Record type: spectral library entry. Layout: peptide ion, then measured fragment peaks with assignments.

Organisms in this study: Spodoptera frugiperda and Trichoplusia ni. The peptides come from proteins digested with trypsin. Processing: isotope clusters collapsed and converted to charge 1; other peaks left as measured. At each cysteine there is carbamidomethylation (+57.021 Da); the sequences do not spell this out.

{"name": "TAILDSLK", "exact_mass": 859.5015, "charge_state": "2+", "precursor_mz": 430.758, "peaks": [[110.072,8],[115.039,1],[120.081,17],[123.117,7],[127.087,3],[129.066,2],[129.102,24,"y1-H2O"],[130.086,16,"y1-NH3"],[131.118,5],[133.043,2],[136.076,6],[141.102,2],[143.118,2],[145.097,100,"a2"],[147.113,36,"y1"],[155.081,4,"b2-H2O"],[156.077,3],[157.134,12,"int(AI-CO)"],[158.092,2],[159.065,2],[159.091,2],[169.097,2],[169.133,3],[171.113,2],[173.092,44,"b2"],[173.128,14,"int(SL-CO)"],[174.055,3],[175.119,10],[176.092,2],[182.129,2],[183.113,4,"int(SL-H2O)"],[183.149,4],[185.092,3],[185.128,5,"int(AI)"],[185.164,3],[188.128,1],[193.097,2],[195.113,3],[197.128,2],[199.180,12,"int(IL-CO)"],[200.103,2],[200.139,1],[201.087,2],[201.123,14,"int(SL)"],[203.066,4,"int(DS)"],[203.140,2],[204.133,1],[211.144,2],[213.087,4],[213.160,2],[215.139,12],[216.123,42],[218.150,4],[227.141,1],[227.175,10,"int(IL)"],[228.123,23],[229.117,8,"int(LD)"],[241.155,2],[242.186,3,"y2-H2O"],[243.133,4],[244.165,2],[245.130,3],[246.127,3],[260.197,16,"y2"],[262.140,6],[274.122,3],[286.176,3,"b3"],[298.140,14,"int(LDS-H2O)"],[315.202,20],[316.150,15,"int(LDS)"],[326.171,3],[342.205,4,"int(ILD)"],[343.171,4],[347.229,24,"y3"],[358.185,4],[369.177,3],[369.904,3],[372.202,2],[383.229,3],[387.239,8],[401.238,4],[411.222,12],[425.223,2],[444.244,3,"y4-H2O"],[445.229,3,"y4-NH3"],[462.256,25,"y4"],[472.277,9],[491.231,3],[496.316,2],[514.324,3],[515.282,3],[522.275,6],[557.332,3,"y5-H2O"],[575.340,42,"y5"],[580.309,2],[619.329,12],[662.343,2],[688.424,38,"y6"],[759.461,10,"y7"],[774.413,2]]}
Chance of being right: 99%

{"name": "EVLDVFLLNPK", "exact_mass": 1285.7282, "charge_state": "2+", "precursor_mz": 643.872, "peaks": [[110.072,14],[120.081,16,"imm(F)"],[127.087,2],[129.102,11,"y1-H2O"],[130.086,5,"y1-NH3"],[133.043,3],[136.076,15],[138.091,3],[143.118,2],[144.081,6],[147.113,14,"y1"],[155.081,4],[155.118,2],[156.102,4],[171.091,2],[175.119,6],[183.113,35],[185.165,5,"int(VL-CO)"],[187.108,10,"int(DV-CO)"],[195.089,6],[199.180,2,"int(LL-CO)"],[200.139,4,"int(LN-CO)"],[201.123,100,"a2"],[202.082,2],[206.100,2],[211.108,14,"b2-H2O"],[213.160,3,"int(VL)"],[215.103,7,"int(DV)"],[215.138,5],[218.150,7],[219.150,4,"int(VF-CO)"],[226.155,8,"y2-H2O"],[227.102,4],[227.176,3,"int(LL)"],[228.134,4,"int(LN)"],[229.118,60,"b2"],[230.077,3],[233.165,7,"int(FL-CO)"],[243.133,4],[244.165,46,"y2"],[247.144,6,"int(VF)"],[251.122,7],[261.158,14,"int(FL)"],[286.140,11],[296.160,3],[313.187,4],[324.191,13,"b3-H2O"],[328.184,19,"int(VLD)"],[341.147,8],[341.182,14,"y3-NH3"],[341.218,3,"int(LLN)"],[342.202,4,"b3"],[358.208,33,"y3"],[360.228,6,"int(VFL)"],[362.170,16,"int(DVF)"],[374.240,8],[393.212,8],[398.167,2],[399.224,2],[411.223,5],[430.240,4],[439.219,19,"b4-H2O"],[447.259,5],[454.269,4,"y4-NH3"],[457.230,8,"b4"],[460.278,4],[471.295,17,"y4"],[475.255,16,"int(LDVF)"],[488.287,4,"int(FLLN)"],[489.275,2],[510.294,3],[538.288,5,"b5-H2O"],[559.349,2],[560.346,5],[584.377,18,"y5"],[588.342,8],[590.326,6],[674.372,4],[685.346,2],[726.368,8],[731.445,35,"y6"],[745.409,9],[753.390,4],[830.514,13,"y7"],[844.479,4],[894.492,2],[922.493,4],[923.491,4],[945.541,18,"y8"],[991.504,3],[1007.515,7],[1054.520,5],[1058.625,13,"y9"],[1082.519,13],[1186.569,3],[1214.560,6],[1270.584,4],[1271.581,18],[1497.674,4],[1611.714,7]]}
Chance of being right: 99%